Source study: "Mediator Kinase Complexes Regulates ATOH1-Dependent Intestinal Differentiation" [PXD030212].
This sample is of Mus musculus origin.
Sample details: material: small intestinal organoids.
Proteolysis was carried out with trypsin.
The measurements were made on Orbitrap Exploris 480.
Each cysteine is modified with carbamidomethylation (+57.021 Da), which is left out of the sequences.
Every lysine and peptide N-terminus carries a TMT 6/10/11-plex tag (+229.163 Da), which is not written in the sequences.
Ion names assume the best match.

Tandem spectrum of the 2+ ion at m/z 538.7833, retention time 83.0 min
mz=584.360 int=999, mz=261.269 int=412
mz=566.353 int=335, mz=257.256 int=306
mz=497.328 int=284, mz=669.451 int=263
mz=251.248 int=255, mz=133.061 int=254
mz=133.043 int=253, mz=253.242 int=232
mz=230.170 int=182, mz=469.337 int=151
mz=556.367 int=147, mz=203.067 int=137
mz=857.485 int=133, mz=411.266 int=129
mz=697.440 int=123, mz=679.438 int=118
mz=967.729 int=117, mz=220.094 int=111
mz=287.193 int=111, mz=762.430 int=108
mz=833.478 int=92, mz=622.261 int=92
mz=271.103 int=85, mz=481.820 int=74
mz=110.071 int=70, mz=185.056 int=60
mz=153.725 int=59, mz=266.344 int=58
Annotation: 133.04 imm. C(cam), 133.06 y1, 203.07 y2-NH3, 220.09 y2, 230.17 cleaved tag, 287.19 b1, 469.34 a3, 497.33 b3, 556.37 a4, 566.35 b4-H2O, 584.36 b4, 669.45 a5, 679.44 b5-H2O, 697.44 b5, 857.49 b6
Possible identities:
1. GPLSLCSN (confidence 0.99)
Modifications: only the fixed ones
Elemental formula: C42[13C]4H78N11[15N]O15S
Error: -1.3 ppm
Bonds covered: 6 of 7
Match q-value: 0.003
Protein match: Zinc finger and BTB domain containing 2 (Zbtb2, Q3V3W4)
Measured neutral mass: 1075.552 Da
Specificity: one end was not made by the enzyme